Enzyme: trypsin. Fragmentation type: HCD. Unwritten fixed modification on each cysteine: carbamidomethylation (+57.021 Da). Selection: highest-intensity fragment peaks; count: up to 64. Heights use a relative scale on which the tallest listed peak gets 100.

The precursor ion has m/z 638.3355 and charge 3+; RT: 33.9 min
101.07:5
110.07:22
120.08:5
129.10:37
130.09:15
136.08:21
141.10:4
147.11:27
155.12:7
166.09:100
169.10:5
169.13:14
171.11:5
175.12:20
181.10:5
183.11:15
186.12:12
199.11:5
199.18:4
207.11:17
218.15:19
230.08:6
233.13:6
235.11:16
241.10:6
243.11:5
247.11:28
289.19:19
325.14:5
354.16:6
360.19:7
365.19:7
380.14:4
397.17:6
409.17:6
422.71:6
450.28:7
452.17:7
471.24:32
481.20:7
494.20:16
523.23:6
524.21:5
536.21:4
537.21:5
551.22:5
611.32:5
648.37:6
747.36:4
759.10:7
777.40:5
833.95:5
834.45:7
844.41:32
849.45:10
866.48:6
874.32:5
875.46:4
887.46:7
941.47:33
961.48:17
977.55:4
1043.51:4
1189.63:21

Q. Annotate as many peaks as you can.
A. 147.11 y1+ +K, 218.15 y2+ +A, 289.19 y3+ +A, 648.37 y6+ +PYV, 849.45 y9+ +GGS, 977.55 y10+ +K, 1189.63 y12+ +PD, 777.40 y15++ +LNH, 833.95 y16++ +I, 247.11 b2+ +VM[Oxidation], 360.19 b3+ +I, 129.10 y1-H2O+, 130.09 y1-NH3+, 183.11 b2-CH4SO+, 365.19 int(LNH), 110.07 Imm-H, 136.08 Imm-Y, 834.45 y16++ isotope

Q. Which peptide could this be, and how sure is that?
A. VM[Oxidation]ILNHPDKGGSPYVAAK
Reliability: 0.99